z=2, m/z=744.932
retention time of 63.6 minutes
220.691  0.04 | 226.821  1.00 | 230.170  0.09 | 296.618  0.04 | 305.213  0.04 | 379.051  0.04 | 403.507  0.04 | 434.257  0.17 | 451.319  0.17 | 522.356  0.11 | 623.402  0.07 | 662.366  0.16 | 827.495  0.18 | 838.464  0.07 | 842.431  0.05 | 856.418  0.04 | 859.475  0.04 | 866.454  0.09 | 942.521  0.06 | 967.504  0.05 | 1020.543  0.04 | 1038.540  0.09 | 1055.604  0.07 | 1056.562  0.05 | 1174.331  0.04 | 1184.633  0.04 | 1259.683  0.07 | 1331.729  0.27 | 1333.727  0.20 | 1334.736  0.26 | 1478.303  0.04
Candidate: (tmtpro)-ELDGFTAK(tmtpro), 99%
Modifications: a TMTpro tag on the N-terminus and a TMTpro tag on K8
Chemical formula: C55[13C]14H111N11[15N]4O20
Share of listed intensity explained: 35%
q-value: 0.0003
Measured neutral mass: 1487.849 Da
Explained peaks: 305.213 intact tag, 434.257 b1, 451.319 y1, 522.356 y2, 623.402 y3, 662.366 b3, 827.495 y5, 838.464 a5, 866.454 b5, 942.521 y6, 967.504 b6, 1038.540 b7, 1055.604 y7

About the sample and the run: Protein cleavage by trypsin. Instrument of acquisition: Orbitrap Fusion Lumos.